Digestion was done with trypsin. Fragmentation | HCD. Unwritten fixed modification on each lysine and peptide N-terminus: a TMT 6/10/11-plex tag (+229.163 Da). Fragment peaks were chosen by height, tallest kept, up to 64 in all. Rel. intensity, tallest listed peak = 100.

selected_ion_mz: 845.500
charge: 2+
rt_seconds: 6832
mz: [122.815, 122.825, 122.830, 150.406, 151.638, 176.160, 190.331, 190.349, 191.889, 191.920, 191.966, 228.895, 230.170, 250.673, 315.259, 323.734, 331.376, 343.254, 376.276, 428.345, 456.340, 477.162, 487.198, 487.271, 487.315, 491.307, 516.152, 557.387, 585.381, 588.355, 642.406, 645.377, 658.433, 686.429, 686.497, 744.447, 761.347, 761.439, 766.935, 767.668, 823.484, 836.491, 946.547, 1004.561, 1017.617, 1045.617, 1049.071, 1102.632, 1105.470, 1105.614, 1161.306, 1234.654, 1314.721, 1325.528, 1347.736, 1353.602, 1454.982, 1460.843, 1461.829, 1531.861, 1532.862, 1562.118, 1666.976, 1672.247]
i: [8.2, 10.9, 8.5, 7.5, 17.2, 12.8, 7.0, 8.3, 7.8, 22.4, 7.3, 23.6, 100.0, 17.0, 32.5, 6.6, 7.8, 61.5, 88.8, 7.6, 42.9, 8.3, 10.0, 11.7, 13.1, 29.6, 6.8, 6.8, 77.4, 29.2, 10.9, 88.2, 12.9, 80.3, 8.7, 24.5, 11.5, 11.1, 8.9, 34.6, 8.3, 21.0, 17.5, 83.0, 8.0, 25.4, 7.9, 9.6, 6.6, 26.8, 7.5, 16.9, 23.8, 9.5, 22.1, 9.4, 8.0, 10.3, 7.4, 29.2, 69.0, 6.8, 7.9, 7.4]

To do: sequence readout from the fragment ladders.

The precursor appears at m/z 845.500 with charge 2+; its neutral mass is 1688.985 Da.

y series, reading in from the C-terminus, initial value water plus a proton (19.018):
y1 376.276: +357.258 = K(+229.16)
y2 491.307: +115.031 = D
y3 588.355: +97.048 = P
y4 645.377: +57.022 = G
y5 744.447: +99.070 = V
y7 1004.561: +260.114 = a gap that may be L/I + M(+15.99), or P + Y (this step gives no order)
y8 1105.614: +101.053 = T
y9 1234.654: +129.040 = E
y10 1347.736: +113.082 = L/I
Remainder from the last y ion to MH+: 342.26 = L/I with the terminal +229.16

b series, N-terminal end first, starting from the mass of a proton (1.007):
b1 343.254: +342.247 = L/I with the terminal +229.16
b2 456.340: +113.086 = L/I
b3 585.381: +129.041 = E
b4 686.429: +101.048 = T
b6 946.547: +260.118 = a gap that may be L/I + M(+15.99), or P + Y (this step gives no order)
b7 1045.617: +99.070 = V
b8 1102.632: +57.015 = G
b10 1314.721: +212.089 = a gap that may be D + P (this step gives no order)
Between the last b ion and the whole peptide (MH+ - H2O): 357.26 = K(+229.16)

Combined: LLET[gap 260.118]VGPDK. These steps give only the mass of each gap. Mass does not tell L from I, so L stands for either.

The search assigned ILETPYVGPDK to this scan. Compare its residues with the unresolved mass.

260.118 Da is PY, whose residues add up to 260.116.
Whole peptide: calculated 1688.975 Da, measured 1688.985.

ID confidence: 99%
Peak annotations:
376.28 → y1
491.31 → y2
588.36 → y3
645.38 → y4
744.45 → y5
1004.56 → y7
1105.61 → y8
1234.65 → y9
1347.74 → y10
343.25 → b1
456.34 → b2
585.38 → b3
686.43 → b4
946.55 → b6
1045.62 → b7
1102.63 → b8
1314.72 → b10
315.26 → a1
428.35 → a2
557.39 → a3
658.43 → a4
1017.62 → a7
836.49 → parent-H2O^2
230.17 → tag ion